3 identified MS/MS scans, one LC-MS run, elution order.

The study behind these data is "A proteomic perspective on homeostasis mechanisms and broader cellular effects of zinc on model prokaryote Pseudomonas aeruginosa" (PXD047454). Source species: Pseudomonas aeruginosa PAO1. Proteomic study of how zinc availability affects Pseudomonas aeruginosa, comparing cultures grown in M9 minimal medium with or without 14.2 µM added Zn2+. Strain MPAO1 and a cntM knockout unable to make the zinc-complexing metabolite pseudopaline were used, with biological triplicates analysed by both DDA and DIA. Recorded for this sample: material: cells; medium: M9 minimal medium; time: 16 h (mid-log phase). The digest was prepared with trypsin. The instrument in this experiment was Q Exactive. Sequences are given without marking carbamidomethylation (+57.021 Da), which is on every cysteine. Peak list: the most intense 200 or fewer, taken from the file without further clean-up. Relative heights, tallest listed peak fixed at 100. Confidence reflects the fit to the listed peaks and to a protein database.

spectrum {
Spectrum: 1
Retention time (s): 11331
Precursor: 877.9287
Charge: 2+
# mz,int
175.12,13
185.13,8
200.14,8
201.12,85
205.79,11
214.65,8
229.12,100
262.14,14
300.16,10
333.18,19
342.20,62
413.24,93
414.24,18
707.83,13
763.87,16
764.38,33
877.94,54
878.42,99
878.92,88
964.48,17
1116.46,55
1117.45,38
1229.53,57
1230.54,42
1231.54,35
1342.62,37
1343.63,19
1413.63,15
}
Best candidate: DIIAILGMDELSEADK, carrying a sodium ion in place of a proton (+21.982 Da) at an undetermined site [probable, 90%]
Peak identities:
  229.12 b2
  413.24 b4
  201.12 a2
  342.20 b3
  1229.53 y11
  1116.46 y10
  1230.54 y11 M+1
  1342.62 y12
  1231.54 y11 M+2
  333.18 y3
  1343.63 y12 M+1
  414.24 b4 M+1
  964.48 b9
  763.87 y14^2
  1413.63 y13
  262.14 y2
  185.13 int(IA)

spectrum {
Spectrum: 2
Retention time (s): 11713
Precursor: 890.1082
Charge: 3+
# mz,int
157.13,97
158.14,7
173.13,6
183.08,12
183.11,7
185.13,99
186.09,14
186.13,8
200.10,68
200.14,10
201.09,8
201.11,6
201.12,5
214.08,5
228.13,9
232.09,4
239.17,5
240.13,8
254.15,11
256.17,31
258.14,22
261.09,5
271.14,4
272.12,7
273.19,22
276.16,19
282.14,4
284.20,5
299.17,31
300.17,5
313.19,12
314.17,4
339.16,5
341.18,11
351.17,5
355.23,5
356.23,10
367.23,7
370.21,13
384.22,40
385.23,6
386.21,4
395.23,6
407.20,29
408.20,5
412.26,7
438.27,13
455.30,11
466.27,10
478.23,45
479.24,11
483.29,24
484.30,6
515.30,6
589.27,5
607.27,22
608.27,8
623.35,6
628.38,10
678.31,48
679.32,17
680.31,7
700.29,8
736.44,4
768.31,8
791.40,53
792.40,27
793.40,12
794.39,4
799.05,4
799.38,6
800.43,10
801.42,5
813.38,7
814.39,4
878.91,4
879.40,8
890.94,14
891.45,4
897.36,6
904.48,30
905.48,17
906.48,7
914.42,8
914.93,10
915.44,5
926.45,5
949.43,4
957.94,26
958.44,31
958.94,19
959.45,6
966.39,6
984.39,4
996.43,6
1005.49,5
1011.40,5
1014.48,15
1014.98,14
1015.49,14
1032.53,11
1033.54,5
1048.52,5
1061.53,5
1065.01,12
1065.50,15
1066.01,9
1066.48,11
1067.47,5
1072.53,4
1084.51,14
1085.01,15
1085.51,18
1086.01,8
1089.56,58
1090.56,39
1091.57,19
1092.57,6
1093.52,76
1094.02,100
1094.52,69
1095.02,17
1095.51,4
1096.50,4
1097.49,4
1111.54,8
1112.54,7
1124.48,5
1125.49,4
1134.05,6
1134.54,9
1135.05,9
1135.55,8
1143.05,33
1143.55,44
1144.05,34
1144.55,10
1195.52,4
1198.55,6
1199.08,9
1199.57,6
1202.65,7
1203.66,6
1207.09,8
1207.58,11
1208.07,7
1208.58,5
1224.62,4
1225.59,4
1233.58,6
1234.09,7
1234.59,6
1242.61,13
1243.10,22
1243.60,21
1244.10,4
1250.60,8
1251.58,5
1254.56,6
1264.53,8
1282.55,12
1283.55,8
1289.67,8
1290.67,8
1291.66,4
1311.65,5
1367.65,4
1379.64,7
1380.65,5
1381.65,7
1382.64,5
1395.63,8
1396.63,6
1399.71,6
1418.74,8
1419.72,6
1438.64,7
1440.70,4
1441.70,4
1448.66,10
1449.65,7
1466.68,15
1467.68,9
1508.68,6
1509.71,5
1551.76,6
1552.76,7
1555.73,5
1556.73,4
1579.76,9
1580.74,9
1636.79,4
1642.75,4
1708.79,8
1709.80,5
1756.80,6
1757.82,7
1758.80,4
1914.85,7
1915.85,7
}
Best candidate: AIAQVGTISANSDESIGQIIAEAMEK and a sodium ion in place of a proton (+21.982 Da), position not fixed by the fragments [probable, 90%]
Peak identities:
  1094.02 y21^2 M+1
  185.13 b2
  157.13 a2
  1093.52 y21^2
  1094.52 y21^2 M+2
  200.10 int(AQ)
  1089.56 y10
  791.40 y7
  678.31 y6
  478.23 y4
  1143.55 y22^2 M+1
  384.22 b4
  1090.56 y10 M+1
  1144.05 y22^2 M+2
  1143.05 y22^2
  299.17 int(AQV)
  958.44 y18^2 M+1
  256.17 b3
  904.48 y8
  407.20 y3
  792.40 y7 M+1
  957.94 y18^2
  483.29 b5
  1243.10 y24^2 M+1
  258.14 y2-H2O
  607.27 y5
  1243.60 y24^2 M+2
  1091.57 y10 M+2
  276.16 y2
  958.94 y18^2 M+2
  1085.51 y21-H2O^2 M+2
  1095.02 y21^2 M+3
  679.32 y6 M+1
  905.48 y8 M+1
  1466.68 b15
  1065.50 y20^2 M+1
  1014.48 y19^2
  1085.01 y21-H2O^2 M+1
  1014.98 y19^2 M+1
  186.09 int(AN)
  1084.51 y21-H2O^2
  1242.61 y24^2
  313.19 int(IAQ)
  183.08 int(AE-H2O)
  793.40 y7 M+2
  1065.01 y20^2
  455.30 a5
  1207.58 y23^2 M+1
  1032.53 y9
  479.24 y4 M+1
  200.14 int(QV-CO)
  466.27 b5-NH3
  1144.55 y22^2 M+3
  356.23 a4
  1448.66 b15-H2O
  914.93 y17^2 M+1
  1135.05 y22-H2O^2 M+2
  1579.76 b16
  228.13 int(QV)
  1134.54 y22-H2O^2 M+1
  1467.68 b15 M+1
  1066.01 y20^2 M+2
  1135.55 y22-H2O^2 M+3
  1289.67 y12
  1290.67 y12 M+1
  201.09 int(AE)
  186.13 b2 M+1
  1086.01 y21-H2O^2 M+3
  914.42 y17^2
  1250.60 b13
  879.40 y16^2 M+1
  1207.09 y23^2
  608.27 y5 M+1
  1381.65 b14 M+2
  1202.65 y11
  158.14 a2 M+1
  183.11 int(IS-H2O)
  1379.64 b14
  272.12 int(AEA)
  1449.65 b15-H2O M+1
  906.48 y8 M+2
  1552.76 a16 M+1
  813.38 y15-NH3^2
  1203.66 y11 M+1
  1134.05 y22-H2O^2
  385.23 b4 M+1
  1198.55 y23-NH3^2
  1551.76 a16
  1092.57 y10 M+3
  173.13 int(IS-CO)
  201.11 int(AQ) M+1
  623.35 b7-H2O
  959.45 y18^2 M+3
  1756.80 y16
  484.30 b5 M+1
  1380.65 b14 M+1
  589.27 y5-H2O
  355.23 int(QII)
  1555.73 y14
  201.12 int(IS)
  261.09 int(ME)
  300.17 int(AQV) M+1
  408.20 y3 M+1
  1033.54 y9 M+1
  1072.53 y10-NH3
  878.91 y16^2
  1636.79 b17
  736.44 b8-H2O
  1244.10 y24^2 M+3
  794.39 y7 M+3
  1556.73 y14 M+1
  314.17 int(IAE)
  949.43 y18-NH3^2
  386.21 int(QVGT)
  1642.75 y15

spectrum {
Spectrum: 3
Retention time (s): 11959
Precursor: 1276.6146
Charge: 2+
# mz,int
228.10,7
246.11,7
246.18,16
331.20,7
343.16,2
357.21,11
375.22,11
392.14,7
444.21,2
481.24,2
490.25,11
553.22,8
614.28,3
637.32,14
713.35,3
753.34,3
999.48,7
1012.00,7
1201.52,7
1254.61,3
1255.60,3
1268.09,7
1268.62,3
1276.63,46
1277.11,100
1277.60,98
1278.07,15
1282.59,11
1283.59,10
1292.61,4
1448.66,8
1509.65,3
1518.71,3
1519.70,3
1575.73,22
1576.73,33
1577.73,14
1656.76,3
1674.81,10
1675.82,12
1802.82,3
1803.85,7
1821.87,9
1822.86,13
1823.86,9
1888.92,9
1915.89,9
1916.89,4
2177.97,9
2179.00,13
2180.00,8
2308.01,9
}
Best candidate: STGIGDTVFVGPEPEFFIFDEVK plus a sodium ion in place of a proton (+21.982 Da), site not determined [probable, 90%]
Peak identities:
  1576.73 y13 M+1
  1575.73 y13
  246.18 y2
  637.32 y5
  1577.73 y13 M+2
  1822.86 y15 M+1
  1675.82 y14 M+1
  357.21 y3-H2O
  375.22 y3
  490.25 y4
  1674.81 y14
  1821.87 y15
  1823.86 y15 M+2
  1915.89 b18
  228.10 b3-H2O
  1803.85 y15-H2O
  1268.09 precursor-NH3^2
  392.14 int(FDE)
  246.11 b3
  1916.89 b18 M+1
  1292.61 y10
  1518.71 y12
  1802.82 b17
  614.28 b7-H2O
  713.35 b8-H2O
  343.16 int(GIGD)